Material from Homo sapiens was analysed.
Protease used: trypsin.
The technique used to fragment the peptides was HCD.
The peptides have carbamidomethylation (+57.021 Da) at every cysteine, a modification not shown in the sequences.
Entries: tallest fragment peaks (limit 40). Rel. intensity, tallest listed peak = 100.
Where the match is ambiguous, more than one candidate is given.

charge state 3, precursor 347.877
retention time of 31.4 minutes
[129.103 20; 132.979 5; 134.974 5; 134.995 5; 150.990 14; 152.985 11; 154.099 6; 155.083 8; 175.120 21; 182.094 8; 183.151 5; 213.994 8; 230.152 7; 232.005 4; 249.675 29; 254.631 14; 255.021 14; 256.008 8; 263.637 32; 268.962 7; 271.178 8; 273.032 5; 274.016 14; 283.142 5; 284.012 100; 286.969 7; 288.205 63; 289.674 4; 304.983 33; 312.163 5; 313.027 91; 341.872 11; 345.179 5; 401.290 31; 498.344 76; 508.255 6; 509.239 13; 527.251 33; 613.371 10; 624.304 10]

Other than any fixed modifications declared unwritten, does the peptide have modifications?
No.

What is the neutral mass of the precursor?
From (m/z − 1.00728) × 3 we get 1040.609 Da.

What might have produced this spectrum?
QATKDPLLR
Certainty: 0.99

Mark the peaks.
y1 (175.120), b2-H2O (182.094), int TK (230.152), y4++ (249.675), b5-H2O++ (263.637), y2-NH3 (271.178), b3-H2O (283.142), y2 (288.205), b6-H2O++ (312.163), p-H2O+++ (341.872), int TKD (345.179), y3 (401.290), y4 (498.344), b5-NH3 (527.251), y5 (613.371), b6-NH3 (624.304)

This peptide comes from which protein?
Tastin (TROAP, Q12815), residues 5 to 13.

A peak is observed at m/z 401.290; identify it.
The ion y3 gives the peak at m/z 401.290; it corresponds to the last 3 residues (LLR), charge 1+.

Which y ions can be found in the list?
y1, y2, y3, y4 and y5.